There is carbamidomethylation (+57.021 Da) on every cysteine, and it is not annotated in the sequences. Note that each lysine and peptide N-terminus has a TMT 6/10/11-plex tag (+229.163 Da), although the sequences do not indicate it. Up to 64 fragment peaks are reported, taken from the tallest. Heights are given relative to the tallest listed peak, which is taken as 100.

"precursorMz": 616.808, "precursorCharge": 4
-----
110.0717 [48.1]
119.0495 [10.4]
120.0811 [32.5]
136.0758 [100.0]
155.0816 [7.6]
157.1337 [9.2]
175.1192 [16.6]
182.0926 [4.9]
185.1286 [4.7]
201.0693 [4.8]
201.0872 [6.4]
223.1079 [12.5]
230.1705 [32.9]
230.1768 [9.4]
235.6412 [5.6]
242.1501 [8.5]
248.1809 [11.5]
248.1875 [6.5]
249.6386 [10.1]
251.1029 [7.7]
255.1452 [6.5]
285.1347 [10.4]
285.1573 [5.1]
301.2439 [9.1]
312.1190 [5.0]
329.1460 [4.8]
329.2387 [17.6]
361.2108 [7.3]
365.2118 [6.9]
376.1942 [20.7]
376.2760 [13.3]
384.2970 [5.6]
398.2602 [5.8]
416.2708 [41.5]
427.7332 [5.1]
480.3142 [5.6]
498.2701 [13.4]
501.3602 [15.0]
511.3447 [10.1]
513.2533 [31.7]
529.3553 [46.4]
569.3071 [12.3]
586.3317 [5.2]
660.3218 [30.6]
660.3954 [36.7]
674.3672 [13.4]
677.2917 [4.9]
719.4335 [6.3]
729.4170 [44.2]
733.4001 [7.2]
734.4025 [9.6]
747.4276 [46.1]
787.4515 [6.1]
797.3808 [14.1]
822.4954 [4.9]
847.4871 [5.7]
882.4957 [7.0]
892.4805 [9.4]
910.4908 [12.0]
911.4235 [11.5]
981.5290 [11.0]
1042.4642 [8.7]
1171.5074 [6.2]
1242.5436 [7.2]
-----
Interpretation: VSIMSYALQAEMNHFHSNR (prob. 99%)
Elemental formula: C104[13C]4H167N30[15N]O31S2
Theoretical neutral mass: 2463.1990 Da
Explained intensity: 78%
Backbone bonds with an ion: 16 of 18
Source protein: Sorting nexin-9 (SNX9, Q9Y5X1)
Residues: 541-559
Protein's organism: Homo sapiens
Precursor neutral mass: 2463.203 Da
Order not shown by the fragments: L8-Q9, S17-N18
Fragment ions: y1 175.1192, y3 376.1942, y4 513.2533, y5 660.3218, y6 797.3808, y7 911.4235, y8 1042.4642, y9 1171.5074, y10 1242.5436, b1 329.2387, b2 416.2708, b3 529.3553, b4 660.3954, b5 747.4276, b6 910.4908, b7 981.5290, y11-NH3++ 677.2917, b2-H2O 398.2602, b3-H2O 511.3447, b5-H2O 729.4170, b6-H2O 892.4805, a1 301.2439, a3 501.3602, a5 719.4335, a6 882.4957, internal-AL-CO 157.1337, internal-AL 185.1286, internal-AE 201.0872, internal-SY-CO 223.1079, internal-LQ 242.1501, internal-SY 251.1029, internal-HF 285.1347, internal-QAE 329.1460, immonium H 110.0717, immonium F 120.0811, immonium Y 136.0758, intact tag 230.1705

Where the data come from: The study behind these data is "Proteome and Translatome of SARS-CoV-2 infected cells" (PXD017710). The sample was taken from Homo sapiens. Sample details: run type: fraction series; material: cells; fraction: 8. The protein sample was treated with trypsin for digestion. The measurements used Q Exactive HF as the mass spectrometer and HCD for fragmentation.